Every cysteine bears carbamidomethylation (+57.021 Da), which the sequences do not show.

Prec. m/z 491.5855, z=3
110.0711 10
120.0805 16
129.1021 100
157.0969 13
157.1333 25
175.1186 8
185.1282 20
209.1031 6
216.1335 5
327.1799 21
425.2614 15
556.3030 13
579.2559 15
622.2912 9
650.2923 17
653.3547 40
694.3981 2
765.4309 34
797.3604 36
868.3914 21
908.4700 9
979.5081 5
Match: GVEAHAGPTPMHLR
Assignment confidence: secure, 99%
Modifications: none
Explained intensity: 57%
Bond coverage: 8 of 13
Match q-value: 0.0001
Precursor neutral mass: 1471.735 Da
Peak annotations: a2 (129.10), y5 (653.35), y5++ (327.18), y3 (425.26), b2 (157.10), y4 (556.30), imm H (110.07), y8 (908.47), b7 (622.29), y1 (175.12), AH internal (209.10), y9 (979.51)

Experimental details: organism=Pseudomonas putida KT2440. Proteins were digested with trypsin. Instrument | LTQ Orbitrap XL.